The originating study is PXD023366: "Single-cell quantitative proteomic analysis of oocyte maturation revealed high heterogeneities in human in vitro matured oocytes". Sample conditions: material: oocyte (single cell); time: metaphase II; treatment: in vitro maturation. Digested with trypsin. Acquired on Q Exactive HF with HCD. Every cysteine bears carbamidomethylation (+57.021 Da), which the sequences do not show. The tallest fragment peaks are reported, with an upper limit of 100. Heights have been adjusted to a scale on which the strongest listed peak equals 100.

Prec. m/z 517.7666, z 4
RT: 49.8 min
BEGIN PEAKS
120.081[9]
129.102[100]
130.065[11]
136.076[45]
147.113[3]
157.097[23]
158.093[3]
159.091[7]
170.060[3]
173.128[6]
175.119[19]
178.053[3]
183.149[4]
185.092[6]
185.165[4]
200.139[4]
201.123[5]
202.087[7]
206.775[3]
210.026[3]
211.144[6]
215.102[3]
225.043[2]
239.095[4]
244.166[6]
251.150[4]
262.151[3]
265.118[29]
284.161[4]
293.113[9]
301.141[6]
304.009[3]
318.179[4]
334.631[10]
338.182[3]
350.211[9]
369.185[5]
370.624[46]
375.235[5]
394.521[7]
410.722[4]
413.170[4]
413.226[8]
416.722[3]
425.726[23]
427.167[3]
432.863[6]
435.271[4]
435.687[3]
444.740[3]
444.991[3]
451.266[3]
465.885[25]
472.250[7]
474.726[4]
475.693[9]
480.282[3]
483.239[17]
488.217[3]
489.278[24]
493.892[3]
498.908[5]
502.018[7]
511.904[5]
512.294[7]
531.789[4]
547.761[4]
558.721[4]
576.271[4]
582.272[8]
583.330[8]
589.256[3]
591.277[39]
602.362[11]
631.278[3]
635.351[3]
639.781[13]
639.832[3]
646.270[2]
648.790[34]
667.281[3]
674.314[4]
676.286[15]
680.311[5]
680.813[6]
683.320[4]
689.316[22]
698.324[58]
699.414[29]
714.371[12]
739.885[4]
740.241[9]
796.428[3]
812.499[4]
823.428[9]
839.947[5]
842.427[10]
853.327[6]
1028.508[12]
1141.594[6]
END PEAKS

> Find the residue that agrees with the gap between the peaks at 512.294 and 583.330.
The gap equals 71.036 and corresponds to alanine (A), which has a residue mass of 71.037.

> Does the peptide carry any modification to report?
None to report.

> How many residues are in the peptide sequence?
17 amino acid residues.

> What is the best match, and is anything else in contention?
YEPSITVHLWQMAVHTR
ID confidence: firm
Close rivals: none in contention

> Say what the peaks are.
Imm-Y at 136.08; y1-NH3 at 158.09; Imm-W at 159.09; y1 at 175.12; a2 at 265.12; b2 at 293.11; y3 at 413.23; y15⁴⁺ at 444.74; y15⁴⁺ iso1 at 444.99; y4 at 512.29; y5 at 583.33; y10²⁺ at 639.83; y6 at 714.37; y12²⁺ at 739.89; y13²⁺ at 796.43; y14²⁺ at 839.95; y7 at 842.43; y8 at 1028.51; y9 at 1141.59